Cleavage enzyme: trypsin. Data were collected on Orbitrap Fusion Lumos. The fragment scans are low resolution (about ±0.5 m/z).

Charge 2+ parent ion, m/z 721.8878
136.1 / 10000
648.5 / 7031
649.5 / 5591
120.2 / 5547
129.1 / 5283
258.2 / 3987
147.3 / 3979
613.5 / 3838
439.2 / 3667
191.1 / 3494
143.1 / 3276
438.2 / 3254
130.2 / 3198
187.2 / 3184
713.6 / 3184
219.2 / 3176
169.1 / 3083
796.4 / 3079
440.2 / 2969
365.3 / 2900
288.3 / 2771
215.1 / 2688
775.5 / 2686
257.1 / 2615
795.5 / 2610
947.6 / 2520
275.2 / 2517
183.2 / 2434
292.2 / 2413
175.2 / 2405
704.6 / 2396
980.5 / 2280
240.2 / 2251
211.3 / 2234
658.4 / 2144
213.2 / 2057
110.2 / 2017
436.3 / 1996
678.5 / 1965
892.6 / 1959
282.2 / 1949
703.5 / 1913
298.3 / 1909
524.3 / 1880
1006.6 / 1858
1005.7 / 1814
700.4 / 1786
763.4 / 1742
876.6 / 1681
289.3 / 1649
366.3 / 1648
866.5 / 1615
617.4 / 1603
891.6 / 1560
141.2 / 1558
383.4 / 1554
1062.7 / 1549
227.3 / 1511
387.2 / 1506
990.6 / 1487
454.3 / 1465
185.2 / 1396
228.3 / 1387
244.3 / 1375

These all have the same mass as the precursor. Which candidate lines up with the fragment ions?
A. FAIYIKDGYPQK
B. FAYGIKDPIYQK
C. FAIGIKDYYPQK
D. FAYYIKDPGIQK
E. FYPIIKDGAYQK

Which one? B, FAYGIKDPIYQK. The counts of b and y ions that match are 5 for A, 11 for B, 5 for C, 5 for D and 6 for E.

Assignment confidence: 99%
Assigned peaks: {"129.1": "y1-H2O", "136.1": "imm Y", "147.3": "y1", "191.1": "a2", "219.2": "b2", "258.2": "y2-NH3", "275.2": "y2", "438.2": "y3", "439.2": "b4", "524.3": "a5", "648.5": "y5", "763.4": "y6", "795.5": "b7", "891.6": "y7", "892.6": "b8", "1005.7": "b9"}